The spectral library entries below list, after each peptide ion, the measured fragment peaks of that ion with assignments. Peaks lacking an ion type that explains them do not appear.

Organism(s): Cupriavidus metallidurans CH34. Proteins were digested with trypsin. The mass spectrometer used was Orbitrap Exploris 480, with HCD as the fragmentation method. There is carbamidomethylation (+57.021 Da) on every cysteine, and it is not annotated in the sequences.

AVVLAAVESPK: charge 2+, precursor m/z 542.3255
* 129.102  1643 [y1-H2O+]
* 130.086  415 [y1-NH3+]
* 143.118  2996 [a2+]
* 147.113  1261 [y1+]
* 157.134  347 [internal LA-CO]
* 171.113  3413 [b2+]
* 185.128  1466 [internal LA]
* 185.165  2020 [internal VL-CO]
* 213.159  2206 [internal VL]
* 226.155  929 [y2-H2O+]
* 244.165  10000 [y2+]
* 270.180  1412 [b3+]
* 331.198  898 [y3+]
* 355.236  308 [internal VLAA]
* 460.243  405 [y4+]
* 559.309  416 [y5+]
* 630.346  878 [y6+]
* 701.383  2253 [y7+]
* 814.468  1433 [y8+]
* 913.541  718 [y9+]
Reliability: 99%

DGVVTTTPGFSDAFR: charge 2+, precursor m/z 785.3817
* 173.055  645 [b2+]
* 173.130  237 [internal VT-CO]
* 175.119  1012 [y1+]
* 199.144  256 [internal VV]
* 201.123  861 [internal VT]
* 244.129  1428 [a3+]
* 256.129  282 [internal TPG]
* 272.124  5430 [b3+]
* 274.104  336 [internal SDA]
* 334.138  333 [internal DAF]
* 357.176  456 [internal TTPG]
* 371.193  956 [b4+]
* 393.224  1759 [y3+]
* 444.244  258 [a5+]
* 448.716  836 [y8++]
* 454.230  431 [b5-H2O+]
* 472.242  392 [b5+]
* 595.284  472 [y5+]
* 656.326  247 [b7-H2O+]
* 742.355  406 [y6+]
* 799.365  702 [y7+]
* 879.407  610 [y8-NH3+]
* 896.425  10000 [y8+]
* 997.469  2008 [y9+]
* 1098.521  2944 [y10+]
* 1181.553  296 [y11-H2O+]
* 1199.570  4692 [y11+]
* 1298.637  1305 [y12+]
Reliability: 99%

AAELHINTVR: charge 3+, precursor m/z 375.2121
* 143.081  3544 [b2+]
* 175.119  3204 [y1+]
* 244.130  2098 [a3+]
* 315.165  2832 [internal NTV]
* 362.185  3337 [internal ELH-H2O]
* 370.214  9510 [y6++]
* 380.193  1322 [internal ELH]
* 426.756  1479 [y7++]
* 451.230  1074 [internal AELH]
* 472.255  622 [y4-NH3+]
* 482.274  2323 [y8-H2O++]
* 489.277  6816 [y4+]
* 526.796  1908 [y9++]
* 585.338  655 [y5-NH3+]
* 602.362  10000 [y5+]
* 739.420  4790 [y6+]
* 852.504  1472 [y7+]
Reliability: 99%

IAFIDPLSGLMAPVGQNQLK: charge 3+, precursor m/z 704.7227
* 157.133  1519 [a2+]
* 169.097  495 [internal AP]
* 169.133  3049 [internal PV-CO]
* 183.150  947 [internal PL-CO]
* 185.128  2499 [b2+]
* 197.128  916 [internal PV]
* 211.144  849 [internal PL]
* 219.113  421 [internal AF]
* 243.108  580 [internal QN]
* 280.165  403 [internal PLS-H2O]
* 298.176  643 [internal PLS]
* 326.170  510 [internal IDP]
* 332.196  1398 [b3+]
* 355.198  654 [internal PLSG]
* 376.185  794 [internal FID]
* 382.209  533 [internal PVGQ]
* 388.256  410 [y3+]
* 442.254  3179 [y8++]
* 447.223  601 [internal AFID]
* 468.283  1046 [internal PLSGL]
* 477.772  373 [y9++]
* 496.247  551 [internal PVGQN]
* 502.299  1162 [y4+]
* 560.305  824 [b5+]
* 599.320  503 [internal PLSGLM]
* 613.331  402 [y5-NH3+]
* 624.314  682 [internal PVGQNQ]
* 657.366  735 [b6+]
* 670.355  1066 [y6-NH3+]
* 687.378  5127 [y6+]
* 770.440  450 [b7+]
* 786.447  2134 [y7+]
* 866.475  1154 [y8-NH3+]
* 883.499  10000 [y8+]
* 896.491  582 [b9-H2O+]
* 914.497  2883 [b9+]
* 954.537  2257 [y9+]
* 1027.583  1205 [b10+]
* 1085.578  1069 [y10+]
Reliability: 99%

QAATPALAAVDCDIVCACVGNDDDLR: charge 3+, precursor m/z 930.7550
* 200.103  1749 [b2+]
* 288.203  7119 [y2+]
* 372.189  1792 [b4+]
* 391.091  2470 [internal DCD]
* 392.105  1744 [internal CAC]
* 518.260  1377 [y4+]
* 724.400  1391 [b8+]
* 795.436  1499 [b9+]
* 804.346  10000 [y7+]
* 903.416  3554 [y8+]
* 1063.449  4277 [y9+]
* 1161.513  2333 [y21++]
* 1284.592  2271 [b13+]
* 1294.519  6705 [y11+]
* 1393.587  3564 [y12+]
Reliability: 99%